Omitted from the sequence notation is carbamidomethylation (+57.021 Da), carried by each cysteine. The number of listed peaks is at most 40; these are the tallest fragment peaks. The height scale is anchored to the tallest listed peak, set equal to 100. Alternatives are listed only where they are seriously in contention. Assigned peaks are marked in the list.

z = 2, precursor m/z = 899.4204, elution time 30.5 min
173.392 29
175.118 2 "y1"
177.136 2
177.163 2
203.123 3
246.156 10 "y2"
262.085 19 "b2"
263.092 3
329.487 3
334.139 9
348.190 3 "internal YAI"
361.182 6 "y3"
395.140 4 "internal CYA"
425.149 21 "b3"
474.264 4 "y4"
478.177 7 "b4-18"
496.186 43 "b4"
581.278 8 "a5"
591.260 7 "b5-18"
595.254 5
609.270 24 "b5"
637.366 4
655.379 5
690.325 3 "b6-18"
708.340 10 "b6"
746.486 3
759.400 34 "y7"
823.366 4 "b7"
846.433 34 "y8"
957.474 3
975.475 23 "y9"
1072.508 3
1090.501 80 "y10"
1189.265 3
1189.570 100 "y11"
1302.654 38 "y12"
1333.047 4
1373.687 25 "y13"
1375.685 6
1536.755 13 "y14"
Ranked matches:
  TCYAIVDQ[Deamidated]SPSTIDAR: confident
Chemical formula: C75H120N20O29S; Matched intensity: 86%; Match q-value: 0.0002; Organism: Ferrimicrobium acidiphilum; Precursor neutral mass: 1796.826 Da

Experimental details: Sample: Ferrimicrobium acidiphilum DSM 19497. Conditions of this sample: run type: fraction series; strain: DSM 19497; material: cells; fraction: basic reverse phase fraction 05. Proteolytic enzyme: trypsin. The peptide ions were fragmented by HCD; the mass spectrometer was Orbitrap Fusion.